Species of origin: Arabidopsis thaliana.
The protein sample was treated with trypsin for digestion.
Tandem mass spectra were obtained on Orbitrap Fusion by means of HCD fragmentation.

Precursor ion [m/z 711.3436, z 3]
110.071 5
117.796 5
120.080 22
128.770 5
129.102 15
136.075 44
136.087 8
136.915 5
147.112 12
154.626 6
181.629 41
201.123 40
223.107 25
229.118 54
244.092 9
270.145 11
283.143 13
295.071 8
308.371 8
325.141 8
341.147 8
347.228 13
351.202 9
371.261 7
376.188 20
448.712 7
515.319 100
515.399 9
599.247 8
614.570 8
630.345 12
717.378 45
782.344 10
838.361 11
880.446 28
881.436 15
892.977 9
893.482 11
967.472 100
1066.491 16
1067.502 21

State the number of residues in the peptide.
Residue count: 20.

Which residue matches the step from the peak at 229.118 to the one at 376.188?
The residue matching the gap of 147.070 is phenylalanine (F), residue mass 147.068.

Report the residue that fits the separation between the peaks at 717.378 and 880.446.
The distance between the peaks is 163.068, which fits the residue mass of tyrosine (Y), 163.063.

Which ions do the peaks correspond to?
147.11: y1, 347.23: y3, 515.32: y5, 630.35: y6, 717.38: y7, 880.45: y8, 967.47: y9, 229.12: b2, 376.19: b3, 782.34: b7, 1066.49: b10, 129.10: y1-H2O, 201.12: a2, 244.09: GGE internal, 270.15: PAT internal, 120.08: immonium F, 136.08: immonium Y

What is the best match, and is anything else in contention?
#1 VEFYGGELNGVSYSDPATVK	99%

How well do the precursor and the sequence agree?
Error -0.9 ppm vs. calculated m/z 711.3443.